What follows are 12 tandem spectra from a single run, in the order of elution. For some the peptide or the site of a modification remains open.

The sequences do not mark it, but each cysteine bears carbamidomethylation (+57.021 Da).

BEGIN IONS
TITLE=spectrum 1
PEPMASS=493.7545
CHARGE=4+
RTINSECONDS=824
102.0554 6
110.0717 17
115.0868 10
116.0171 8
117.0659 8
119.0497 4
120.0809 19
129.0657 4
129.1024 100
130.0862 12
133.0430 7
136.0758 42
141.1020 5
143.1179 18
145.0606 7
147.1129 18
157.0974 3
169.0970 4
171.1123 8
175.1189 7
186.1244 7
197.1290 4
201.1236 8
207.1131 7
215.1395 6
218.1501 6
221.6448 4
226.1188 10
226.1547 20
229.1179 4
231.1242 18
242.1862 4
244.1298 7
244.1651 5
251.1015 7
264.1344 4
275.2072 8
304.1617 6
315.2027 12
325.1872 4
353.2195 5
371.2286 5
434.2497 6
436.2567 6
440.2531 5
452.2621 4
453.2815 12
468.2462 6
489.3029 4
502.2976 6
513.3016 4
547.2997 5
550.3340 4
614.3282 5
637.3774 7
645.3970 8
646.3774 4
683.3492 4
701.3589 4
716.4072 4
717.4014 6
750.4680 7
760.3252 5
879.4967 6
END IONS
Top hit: KLENCN(+0.98)YAVELGKHPAK - 0.70; or KLEN(+0.98)CNYAVELGKHPAK - 0.25
Localization is not certain.
Measured neutral mass: 1970.989 Da
Explained peaks for the first candidate: 102.06 = Imm-E; 110.07 = Imm-H; 129.10 = y1-H2O; 130.09 = y1-NH3; 133.04 = Imm-C(cam); 136.08 = Imm-Y; 147.11 = y1; 201.12 = y2-NH3; 218.15 = y2; 242.19 = b2; 315.20 = y3; 353.22 = b3-H2O; 371.23 = b3; 434.25 = y4-H2O; 440.25 = y8++; 452.26 = y4; 468.25 = b4-NH3; 637.38 = y6; 750.47 = y7; 760.33 = b6; 879.50 = y8

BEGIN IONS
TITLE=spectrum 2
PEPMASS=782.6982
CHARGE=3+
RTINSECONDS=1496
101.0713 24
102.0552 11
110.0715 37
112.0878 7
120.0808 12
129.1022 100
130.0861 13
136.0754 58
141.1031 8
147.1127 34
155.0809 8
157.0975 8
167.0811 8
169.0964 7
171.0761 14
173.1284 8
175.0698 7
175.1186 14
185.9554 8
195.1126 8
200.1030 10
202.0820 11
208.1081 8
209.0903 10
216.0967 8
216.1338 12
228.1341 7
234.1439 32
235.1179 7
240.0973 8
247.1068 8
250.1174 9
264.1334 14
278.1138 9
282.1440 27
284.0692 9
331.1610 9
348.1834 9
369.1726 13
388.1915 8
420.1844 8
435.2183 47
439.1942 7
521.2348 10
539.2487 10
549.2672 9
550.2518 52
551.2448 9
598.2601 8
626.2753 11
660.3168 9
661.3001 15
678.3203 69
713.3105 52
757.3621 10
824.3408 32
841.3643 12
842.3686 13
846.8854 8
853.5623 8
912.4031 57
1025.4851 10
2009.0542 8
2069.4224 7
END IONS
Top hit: KNYGSQPPSSSTSLAQYDSNSK - 0.99
Precursor error: -1.9 ppm
Intensity explained: 71%
Measured neutral mass: 2345.073 Da
Explained peaks: 101.07 = Imm-Q; 129.10 = y1-H2O; 130.09 = y1-NH3; 136.08 = Imm-Y; 147.11 = y1; 175.07 = int SS; 195.11 = int PP; 200.10 = int AQ; 202.08 = int SN; 216.10 = int SQ; 216.13 = y2-H2O; 234.14 = y2; 250.12 = int NY-CO; 264.13 = int PPS-H2O; 278.11 = int NY; 282.14 = int PPS; 331.16 = y3-NH3; 348.18 = y3; 369.17 = int PPSS; 388.19 = b7++; 435.22 = y4; 550.25 = b5; 660.32 = b6-H2O; 661.30 = b13++; 678.32 = b6; 713.31 = y6; 757.36 = b7-H2O; 824.34 = y7-NH3; 841.36 = y7; 912.40 = y8; 1025.49 = y9

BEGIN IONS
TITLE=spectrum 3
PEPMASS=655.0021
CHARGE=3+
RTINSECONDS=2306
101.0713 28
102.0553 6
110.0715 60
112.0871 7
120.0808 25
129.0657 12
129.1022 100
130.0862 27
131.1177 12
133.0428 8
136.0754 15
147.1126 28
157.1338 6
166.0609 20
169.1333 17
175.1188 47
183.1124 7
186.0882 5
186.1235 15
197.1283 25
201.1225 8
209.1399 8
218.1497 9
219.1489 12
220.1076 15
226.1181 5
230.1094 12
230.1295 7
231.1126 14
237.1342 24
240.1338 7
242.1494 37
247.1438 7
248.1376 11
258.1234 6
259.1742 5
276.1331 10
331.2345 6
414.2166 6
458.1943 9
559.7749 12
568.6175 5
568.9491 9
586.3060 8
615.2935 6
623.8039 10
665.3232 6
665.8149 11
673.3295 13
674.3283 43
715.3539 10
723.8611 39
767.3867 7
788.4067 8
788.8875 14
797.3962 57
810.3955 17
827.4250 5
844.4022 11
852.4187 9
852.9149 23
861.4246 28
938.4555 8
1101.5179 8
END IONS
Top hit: GAIQFVTQYQHSSGQRR - 0.99
Precursor error: +1.3 ppm
Intensity explained: 57%
Measured neutral mass: 1961.984 Da
Explained peaks: 101.07 = a2; 110.07 = Imm-H; 112.09 = Imm-R-NH3; 120.08 = Imm-F; 129.07 = b2; 136.08 = Imm-Y; 175.12 = y1; 183.11 = int VT-H2O; 186.09 = int GQ; 201.12 = int VT; 219.15 = int FV-CO; 242.15 = b3; 247.14 = int FV; 248.14 = int QF-CO; 276.13 = int QF; 414.22 = y7++; 559.77 = y9++; 586.31 = y5-NH3; 615.29 = y10-NH3++; 623.80 = y10++; 665.32 = y11-H2O++; 665.81 = y11-NH3++; 674.33 = y11++; 723.86 = y12++; 788.89 = y13-NH3++; 797.40 = y13++; 810.40 = y7-NH3; 827.43 = y7; 852.42 = y14-H2O++; 852.91 = y14-NH3++; 861.42 = y14++; 938.46 = y8-NH3; 1101.52 = y9-NH3

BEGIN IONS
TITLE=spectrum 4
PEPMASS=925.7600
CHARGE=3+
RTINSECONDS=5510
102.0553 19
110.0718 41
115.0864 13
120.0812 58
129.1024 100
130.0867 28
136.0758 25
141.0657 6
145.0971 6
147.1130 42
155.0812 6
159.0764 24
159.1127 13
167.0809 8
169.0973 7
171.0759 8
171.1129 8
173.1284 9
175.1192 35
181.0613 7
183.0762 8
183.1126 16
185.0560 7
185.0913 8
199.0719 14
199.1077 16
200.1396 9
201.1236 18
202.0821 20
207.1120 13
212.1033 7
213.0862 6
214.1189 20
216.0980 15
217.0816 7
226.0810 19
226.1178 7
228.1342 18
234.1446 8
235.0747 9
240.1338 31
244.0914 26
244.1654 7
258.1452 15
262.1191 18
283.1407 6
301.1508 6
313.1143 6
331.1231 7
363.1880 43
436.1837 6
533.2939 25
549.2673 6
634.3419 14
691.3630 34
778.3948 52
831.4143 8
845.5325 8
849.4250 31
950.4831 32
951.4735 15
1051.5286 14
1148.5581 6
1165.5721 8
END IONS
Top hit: ASVNSETESSFNINENTTASGTGLSEK as its M+1 isotope - 0.90
Intensity explained: 73%
Measured neutral mass: 2774.258 Da (M+1 peak)
Explained peaks: 102.06 = Imm-E; 120.08 = Imm-F; 129.10 = y1-H2O; 130.09 = y1-NH3; 141.07 = b2-H2O; 147.11 = y1; 159.08 = b2; 171.11 = int GL; 173.13 = int LS-CO; 183.11 = int LS-H2O; 199.07 = int SE-H2O; 200.14 = int NI-CO; 201.12 = int LS; 202.08 = int NS; 214.12 = int VN; 216.10 = int NT; 217.08 = int SE; 226.08 = int NE-H2O; 228.13 = int NI; 240.13 = b3-H2O; 244.09 = int NE; 258.15 = b3; 262.12 = int FN; 283.14 = int SVN-H2O; 301.15 = int SVN; 313.11 = int NSE-H2O; 331.12 = int NSE; 363.19 = y3; 436.18 = int SSFN; 533.29 = y5; 634.34 = y6; 691.36 = y7; 778.39 = y8; 831.41 = y9-H2O; 849.43 = y9; 950.48 = y10; 1051.53 = y11; 1165.57 = y12

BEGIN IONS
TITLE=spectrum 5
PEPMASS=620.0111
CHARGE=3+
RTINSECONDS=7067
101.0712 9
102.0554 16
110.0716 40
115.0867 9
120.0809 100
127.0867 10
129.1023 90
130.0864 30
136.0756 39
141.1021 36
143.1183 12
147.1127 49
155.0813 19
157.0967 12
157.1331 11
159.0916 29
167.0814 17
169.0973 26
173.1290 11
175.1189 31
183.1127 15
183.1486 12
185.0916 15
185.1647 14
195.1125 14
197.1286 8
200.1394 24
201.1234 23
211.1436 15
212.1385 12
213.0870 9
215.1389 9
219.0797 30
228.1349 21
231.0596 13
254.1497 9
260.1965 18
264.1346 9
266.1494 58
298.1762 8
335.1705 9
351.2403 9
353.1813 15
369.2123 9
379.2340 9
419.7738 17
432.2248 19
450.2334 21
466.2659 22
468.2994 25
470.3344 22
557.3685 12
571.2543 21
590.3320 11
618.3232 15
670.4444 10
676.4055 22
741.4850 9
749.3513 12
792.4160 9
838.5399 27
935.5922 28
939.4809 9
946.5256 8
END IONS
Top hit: M(+15.99)ASPPAPSPAPPAISPIIK - 0.99
Precursor error: +2.4 ppm
Intensity explained: 42%
Measured neutral mass: 1857.011 Da
Explained peaks: 129.10 = y1-H2O; 130.09 = y1-NH3; 147.11 = y1; 155.08 = b2-CH4SO; 219.08 = b2; 260.20 = y2; 266.15 = int PPA; 298.18 = int ISP; 353.18 = int ASPP; 369.21 = int PAIS; 379.23 = int PPAI; 419.77 = y8++; 450.23 = int PPAPS; 466.27 = int PPAIS; 468.30 = y9++; 470.33 = y4; 557.37 = y5; 571.25 = b6; 670.44 = y6; 741.49 = y7; 838.54 = y8; 935.59 = y9

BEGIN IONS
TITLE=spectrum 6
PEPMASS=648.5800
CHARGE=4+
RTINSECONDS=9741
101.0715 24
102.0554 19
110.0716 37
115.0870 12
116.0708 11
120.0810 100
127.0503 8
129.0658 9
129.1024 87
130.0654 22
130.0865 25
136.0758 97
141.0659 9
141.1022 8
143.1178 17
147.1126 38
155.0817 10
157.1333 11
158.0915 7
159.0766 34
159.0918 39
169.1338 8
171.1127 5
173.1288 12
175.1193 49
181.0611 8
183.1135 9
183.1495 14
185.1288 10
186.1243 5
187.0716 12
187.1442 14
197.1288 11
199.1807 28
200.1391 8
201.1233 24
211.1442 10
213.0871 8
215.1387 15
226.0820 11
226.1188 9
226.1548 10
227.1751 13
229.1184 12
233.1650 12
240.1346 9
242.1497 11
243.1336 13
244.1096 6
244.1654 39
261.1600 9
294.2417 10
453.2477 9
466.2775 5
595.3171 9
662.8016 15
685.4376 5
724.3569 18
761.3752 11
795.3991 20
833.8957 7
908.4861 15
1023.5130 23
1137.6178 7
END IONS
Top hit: QNDSERLQGWQLIDLAEEYKR - 0.90
Precursor error: +5.1 ppm
Intensity explained: 30%
Measured neutral mass: 2590.291 Da
Explained peaks: 101.07 = a1; 102.06 = Imm-E; 136.08 = Imm-Y; 158.09 = y1-NH3; 159.09 = Imm-W; 175.12 = y1; 226.08 = b2-NH3; 466.28 = y3; 595.32 = y4; 662.80 = b11-H2O++; 724.36 = y5; 795.40 = y6; 833.90 = b14-NH3++; 908.49 = y7; 1023.51 = y8

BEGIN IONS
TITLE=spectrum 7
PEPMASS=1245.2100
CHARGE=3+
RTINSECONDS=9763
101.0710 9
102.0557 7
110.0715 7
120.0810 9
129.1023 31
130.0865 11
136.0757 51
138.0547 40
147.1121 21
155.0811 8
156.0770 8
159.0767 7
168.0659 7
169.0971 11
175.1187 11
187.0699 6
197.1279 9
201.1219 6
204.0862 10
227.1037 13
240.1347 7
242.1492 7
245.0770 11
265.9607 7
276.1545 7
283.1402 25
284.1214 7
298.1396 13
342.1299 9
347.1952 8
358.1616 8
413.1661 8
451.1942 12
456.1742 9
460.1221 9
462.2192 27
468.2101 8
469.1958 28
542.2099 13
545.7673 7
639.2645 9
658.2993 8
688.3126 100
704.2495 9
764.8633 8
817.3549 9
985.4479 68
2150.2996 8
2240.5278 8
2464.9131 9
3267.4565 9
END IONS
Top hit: QLEDILSTYCVDNNQGGPGEDGAQGEPAEPEDAEK as its M+1 isotope - 0.60
Measured neutral mass: 3732.608 Da (M+1 peak)
Explained peaks: 101.07 = a1; 102.06 = Imm-E; 129.10 = y1-H2O; 130.09 = y1-NH3; 136.08 = Imm-Y; 147.11 = y1; 155.08 = int GP; 159.08 = int GE-CO; 169.10 = int PA; 187.07 = int GE; 201.12 = int LS; 227.10 = int EP; 242.15 = b2; 245.08 = int ED; 276.15 = y2; 284.12 = int PGE; 298.14 = int EPA; 342.13 = int PED; 347.20 = y3; 358.16 = int LED; 413.17 = int PEDA; 456.17 = int PGEDG; 462.22 = y4; 468.21 = b4-H2O; 469.20 = b4-NH3; 542.21 = int PEDAE; 639.26 = int PAEPED; 688.31 = y6; 817.35 = y7; 985.45 = y9

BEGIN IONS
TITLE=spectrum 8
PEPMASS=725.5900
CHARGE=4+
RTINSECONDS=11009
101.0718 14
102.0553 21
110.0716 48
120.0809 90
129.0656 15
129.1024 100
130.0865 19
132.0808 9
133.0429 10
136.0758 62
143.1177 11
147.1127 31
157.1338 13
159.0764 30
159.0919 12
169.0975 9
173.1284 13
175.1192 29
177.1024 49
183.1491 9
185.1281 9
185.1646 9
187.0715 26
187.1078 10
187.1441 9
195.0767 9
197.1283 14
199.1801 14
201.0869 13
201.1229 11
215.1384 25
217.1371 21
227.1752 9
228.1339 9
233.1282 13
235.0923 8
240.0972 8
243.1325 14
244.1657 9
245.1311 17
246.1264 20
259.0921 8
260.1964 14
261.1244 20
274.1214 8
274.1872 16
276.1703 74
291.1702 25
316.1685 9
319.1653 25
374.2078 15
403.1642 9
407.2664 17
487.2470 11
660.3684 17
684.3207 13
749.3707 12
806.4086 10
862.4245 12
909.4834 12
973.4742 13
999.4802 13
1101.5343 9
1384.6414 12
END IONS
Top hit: DALECLEQAEEIIQQEHSDKEEVR as its M+1 isotope - 0.80; or DALECLEQ(+0.98)AEEIIQQEHSDKEEVR - 0.10
A deamidated peptide is hard to tell from a heavier isotope of the unmodified one.
Measured neutral mass: 2898.331 Da (M+1 peak)
Explained peaks for the first candidate: 101.07 = Imm-Q; 102.06 = Imm-E; 110.07 = Imm-H; 133.04 = Imm-C(cam); 159.08 = a2; 175.12 = y1; 187.07 = b2; 274.19 = y2; 660.37 = y5; 684.32 = y11-NH3++; 749.37 = y12++; 862.42 = y7; 999.48 = y8; 1384.64 = y11

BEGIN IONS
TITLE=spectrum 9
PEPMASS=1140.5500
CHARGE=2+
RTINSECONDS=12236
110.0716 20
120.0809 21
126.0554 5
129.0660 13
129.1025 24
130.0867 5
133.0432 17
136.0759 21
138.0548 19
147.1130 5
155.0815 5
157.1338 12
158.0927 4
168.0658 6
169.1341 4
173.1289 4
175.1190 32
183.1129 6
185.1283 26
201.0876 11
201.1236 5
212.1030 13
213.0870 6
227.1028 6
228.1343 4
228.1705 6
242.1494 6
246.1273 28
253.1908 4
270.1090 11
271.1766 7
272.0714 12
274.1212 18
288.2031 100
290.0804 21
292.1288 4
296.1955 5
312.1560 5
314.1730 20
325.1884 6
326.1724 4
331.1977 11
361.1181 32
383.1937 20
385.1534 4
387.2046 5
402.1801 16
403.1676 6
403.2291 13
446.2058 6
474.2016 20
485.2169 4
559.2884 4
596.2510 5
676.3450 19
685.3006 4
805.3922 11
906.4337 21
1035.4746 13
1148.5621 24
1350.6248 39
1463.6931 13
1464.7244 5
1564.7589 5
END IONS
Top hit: IAECLQTISDLETECLDLR as its M+1 isotope - 0.90
Intensity explained: 67%
Measured neutral mass: 2279.085 Da (M+1 peak)
Explained peaks: 133.04 = Imm-C(cam); 157.13 = a2; 158.09 = y1-NH3; 173.13 = int IS-CO; 175.12 = y1; 183.11 = int IS-H2O; 185.13 = b2; 201.09 = int AE; 201.12 = int IS; 242.15 = int LQ; 246.13 = int CL-CO; 271.18 = y2-NH3; 272.07 = int EC-H2O; 274.12 = int CL; 288.20 = y2; 290.08 = int EC; 314.17 = b3; 361.12 = int AEC; 385.15 = int ECL-H2O; 402.18 = int CLQ; 403.17 = int ECL; 403.23 = y3; 446.21 = a4; 474.20 = b4; 676.35 = y5; 805.39 = y6; 906.43 = y7; 1035.47 = y8; 1148.56 = y9; 1350.62 = y11; 1463.69 = y12; 1564.76 = y13

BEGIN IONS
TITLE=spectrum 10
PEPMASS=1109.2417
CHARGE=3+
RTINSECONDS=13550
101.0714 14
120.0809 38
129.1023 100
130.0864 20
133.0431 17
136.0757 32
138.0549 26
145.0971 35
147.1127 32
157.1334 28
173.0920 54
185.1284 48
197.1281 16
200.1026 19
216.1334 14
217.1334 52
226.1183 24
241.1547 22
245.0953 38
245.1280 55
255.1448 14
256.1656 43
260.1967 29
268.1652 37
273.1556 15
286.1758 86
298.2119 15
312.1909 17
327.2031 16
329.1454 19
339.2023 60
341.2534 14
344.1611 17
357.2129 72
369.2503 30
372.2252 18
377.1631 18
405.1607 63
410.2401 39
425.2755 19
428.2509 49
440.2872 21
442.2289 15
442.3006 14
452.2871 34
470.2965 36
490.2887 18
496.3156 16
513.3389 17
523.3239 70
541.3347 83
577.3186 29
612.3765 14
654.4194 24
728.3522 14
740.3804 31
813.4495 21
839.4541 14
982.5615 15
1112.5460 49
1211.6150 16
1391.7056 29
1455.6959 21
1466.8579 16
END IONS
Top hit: TALALAIAQELGSKVPFCPM(+15.99)VGSEVYSTEIK - 0.99
Precursor error: +1.4 ppm
Intensity explained: 84%
Measured neutral mass: 3324.703 Da
Explained peaks: 101.07 = Imm-Q; 120.08 = Imm-F; 129.10 = y1-H2O; 130.09 = y1-NH3; 133.04 = Imm-C(cam); 136.08 = Imm-Y; 145.10 = a2; 147.11 = y1; 157.13 = int AL-CO; 173.09 = b2; 185.13 = int AL; 197.13 = int VP; 200.10 = int AQ; 216.13 = int SK; 217.13 = int PF-CO; 245.10 = int PM(+15.99); 245.13 = int PF; 255.14 = int GSK-H2O; 256.17 = int ALA; 260.20 = y2; 268.17 = b3-H2O; 273.16 = int GSK; 286.18 = b3; 298.21 = int LAL; 329.15 = int AQE; 339.20 = b4-H2O; 344.16 = int PM(+15.99)V; 357.21 = b4; 369.25 = int ALAL; 372.23 = int GSKV; 405.16 = int PFC; 442.23 = int IAQE; 442.30 = a5; 452.29 = b5-H2O; 470.30 = b5; 490.29 = y4; 513.34 = a6; 523.32 = b6-H2O; 541.33 = b6; 577.32 = y5; 654.42 = b7; 728.35 = y13++; 740.38 = y6; 839.45 = y7; 982.56 = b10; 1112.55 = y10; 1211.62 = y11; 1391.71 = y13-CH4SO; 1455.70 = y13; 1466.86 = b15

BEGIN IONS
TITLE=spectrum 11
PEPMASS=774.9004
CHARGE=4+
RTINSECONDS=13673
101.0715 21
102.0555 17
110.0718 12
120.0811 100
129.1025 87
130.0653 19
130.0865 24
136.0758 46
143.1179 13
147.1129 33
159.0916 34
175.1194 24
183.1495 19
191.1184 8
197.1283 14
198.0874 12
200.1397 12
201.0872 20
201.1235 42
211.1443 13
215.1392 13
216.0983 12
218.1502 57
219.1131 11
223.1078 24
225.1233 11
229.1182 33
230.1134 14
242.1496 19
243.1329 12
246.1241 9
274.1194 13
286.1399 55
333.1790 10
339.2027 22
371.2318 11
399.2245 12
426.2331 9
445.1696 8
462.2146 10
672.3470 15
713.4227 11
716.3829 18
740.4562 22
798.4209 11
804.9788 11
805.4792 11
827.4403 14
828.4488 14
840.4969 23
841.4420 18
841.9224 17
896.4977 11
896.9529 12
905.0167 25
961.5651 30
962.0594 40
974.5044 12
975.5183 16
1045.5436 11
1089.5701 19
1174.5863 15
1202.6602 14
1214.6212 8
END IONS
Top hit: KSPLQSWFAELQSYTQLNFRPIEDAK - 0.99
Precursor error: +0.3 ppm
Intensity explained: 67%
Measured neutral mass: 3095.572 Da
Explained peaks: 101.07 = Imm-Q; 102.06 = Imm-E; 120.08 = Imm-F; 129.10 = y1-H2O; 130.09 = y1-NH3; 136.08 = Imm-Y; 147.11 = y1; 159.09 = Imm-W; 183.15 = int PL-CO; 191.12 = int FA-CO; 198.09 = int QS-H2O; 200.14 = y2-H2O; 201.09 = int AE; 201.12 = y2-NH3; 211.14 = int PL; 215.14 = int EL-CO; 216.10 = int QS; 218.15 = y2; 219.11 = int FA; 225.12 = int EL-H2O; 230.11 = int TQ; 242.15 = int LQ; 243.13 = int EL; 246.12 = int SW-CO; 274.12 = int SW; 333.18 = y3; 339.20 = int PLQ; 426.23 = int SPLQ; 462.21 = y4; 672.35 = y6; 716.38 = y12++; 827.44 = b7; 828.45 = y7; 841.44 = y14++; 896.95 = y15-NH3++; 974.50 = b8; 975.52 = y8; 1045.54 = b9; 1089.57 = y9; 1174.59 = b10; 1202.66 = y10

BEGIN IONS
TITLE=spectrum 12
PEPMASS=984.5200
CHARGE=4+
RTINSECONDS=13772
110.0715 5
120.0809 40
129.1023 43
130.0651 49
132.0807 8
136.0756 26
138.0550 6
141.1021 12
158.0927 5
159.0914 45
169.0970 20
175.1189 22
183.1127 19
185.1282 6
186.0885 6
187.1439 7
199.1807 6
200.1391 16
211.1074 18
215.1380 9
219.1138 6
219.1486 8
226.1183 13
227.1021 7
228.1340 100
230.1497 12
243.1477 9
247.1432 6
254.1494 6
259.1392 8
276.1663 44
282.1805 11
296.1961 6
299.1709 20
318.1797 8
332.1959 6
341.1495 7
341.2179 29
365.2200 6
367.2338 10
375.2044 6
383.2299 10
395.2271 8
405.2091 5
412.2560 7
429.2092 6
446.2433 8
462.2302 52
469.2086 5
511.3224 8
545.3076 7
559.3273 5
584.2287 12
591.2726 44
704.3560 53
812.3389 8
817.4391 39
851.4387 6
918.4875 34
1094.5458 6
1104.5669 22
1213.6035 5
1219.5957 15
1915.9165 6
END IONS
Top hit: LNLAFVANLFNKYPALTKPENQDIDWTLLEGETR as its M+1 isotope - 0.85
Intensity explained: 78%
Measured neutral mass: 3934.051 Da (M+1 peak)
Explained peaks: 120.08 = Imm-F; 136.08 = Imm-Y; 141.10 = int PA-CO; 158.09 = y1-NH3; 159.09 = Imm-W; 169.10 = int PA; 175.12 = y1; 185.13 = int LA; 186.09 = int AN; 187.14 = int LT-CO; 200.14 = a2; 211.11 = b2-NH3; 215.14 = int LT; 219.11 = int AF; 219.15 = int FV-CO; 227.10 = int PE; 228.13 = b2; 230.15 = int TK; 247.14 = int FV; 259.14 = y2-NH3; 276.17 = y2; 282.18 = int PAL; 299.17 = int NLA; 318.18 = int AFV; 332.20 = int LAF; 341.22 = b3; 375.20 = int NLF; 383.23 = int PALT; 395.23 = b4-NH3; 405.21 = y3; 412.26 = b4; 462.23 = y4; 511.32 = int PALTK; 559.33 = b5; 584.23 = int PENQD; 591.27 = y5; 704.36 = y6; 817.44 = y7; 918.49 = y8; 1104.57 = y9; 1213.60 = y21++; 1219.60 = y10; 1915.92 = y16

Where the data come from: Sample source (organism): Homo sapiens. The sample: strain: HUVEC (primary human umbilical vein endothelial cells); material: endothelial cells; treatment: interleukin 1-beta; extract: cytoplasmic fraction; method: Q Exactive, data-dependent acquisition, label-free. Proteolysis was carried out with trypsin. Note that fragmentation was by HCD.